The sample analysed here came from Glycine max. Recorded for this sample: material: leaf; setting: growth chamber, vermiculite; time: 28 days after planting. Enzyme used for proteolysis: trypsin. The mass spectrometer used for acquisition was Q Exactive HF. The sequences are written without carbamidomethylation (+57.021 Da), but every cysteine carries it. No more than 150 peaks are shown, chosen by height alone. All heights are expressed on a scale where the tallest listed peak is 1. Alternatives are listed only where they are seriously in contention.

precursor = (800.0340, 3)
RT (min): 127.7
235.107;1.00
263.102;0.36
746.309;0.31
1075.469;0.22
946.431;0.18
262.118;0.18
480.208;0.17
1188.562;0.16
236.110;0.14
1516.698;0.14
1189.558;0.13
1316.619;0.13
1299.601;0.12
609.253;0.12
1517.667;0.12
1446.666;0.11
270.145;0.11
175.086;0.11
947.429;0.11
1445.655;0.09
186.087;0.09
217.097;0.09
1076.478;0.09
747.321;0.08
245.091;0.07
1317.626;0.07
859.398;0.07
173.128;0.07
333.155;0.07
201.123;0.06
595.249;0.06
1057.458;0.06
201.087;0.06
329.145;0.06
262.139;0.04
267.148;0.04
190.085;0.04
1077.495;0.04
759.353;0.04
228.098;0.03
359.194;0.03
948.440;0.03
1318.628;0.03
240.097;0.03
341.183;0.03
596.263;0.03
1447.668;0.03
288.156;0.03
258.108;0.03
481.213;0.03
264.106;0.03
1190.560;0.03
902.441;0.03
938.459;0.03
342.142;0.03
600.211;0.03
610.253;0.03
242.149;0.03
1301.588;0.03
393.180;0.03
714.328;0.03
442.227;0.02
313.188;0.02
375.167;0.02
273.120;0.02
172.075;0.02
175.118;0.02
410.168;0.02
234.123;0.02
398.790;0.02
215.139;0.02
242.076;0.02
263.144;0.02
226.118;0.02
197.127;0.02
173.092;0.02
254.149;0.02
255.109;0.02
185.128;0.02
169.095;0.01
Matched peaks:
* 262.14 = y2
* 393.18 = y3
* 480.21 = y4
* 609.25 = y5
* 746.31 = y6
* 859.40 = y7
* 946.43 = y8
* 1075.47 = y9
* 1188.56 = y10
* 1316.62 = y11
* 1445.66 = y12
* 1516.70 = y13
* 902.44 = y16++
* 263.10 = b2
* 410.17 = b3
* 595.25 = b5
* 375.17 = y3-H2O
* 1057.46 = y9-H2O
* 1299.60 = y11-NH3
* 714.33 = y12-H2O++
* 245.09 = b2-H2O
* 235.11 = a2
* 173.09 = internal-AE-CO
* 173.13 = internal-SL-CO
* 185.13 = internal-LA
* 186.09 = internal-NA
* 201.09 = internal-AE
* 201.12 = internal-SL
* 234.12 = internal-FN-CO
* 240.10 = internal-EQ-H2O
* 242.15 = internal-QL
* 255.11 = internal-NAS-H2O
* 258.11 = internal-EQ
* 262.12 = internal-FN
* 270.15 = internal-SSL-H2O
* 273.12 = internal-NAS
* 288.16 = internal-SSL
* 329.15 = internal-AEQ
* 333.16 = internal-FNA
* 359.19 = internal-ASSL
* 442.23 = internal-LAEQ
* 236.11 = a2 isotope
* 264.11 = b2 isotope
* 481.21 = y4 isotope
* 610.25 = y5 isotope
* 947.43 = y8 isotope
* 948.44 = y8 2nd isotope
* 1076.48 = y9 isotope
* 1189.56 = y10 isotope
* 1190.56 = y10 2nd isotope
* 1317.63 = y11 isotope
* 1318.63 = y11 2nd isotope
* 1446.67 = y12 isotope
* 1447.67 = y12 2nd isotope
Best candidate: DFFNASSLAEQLESIHESMDK (confidence 99%)
Mods: none
Theoretical neutral mass: 2397.0795 Da
Error: +0.3 ppm
Share of listed intensity explained: 84%
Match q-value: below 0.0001
Residues the ladder does not order: D1-F2, N4-A5, S6-L8, D20-K21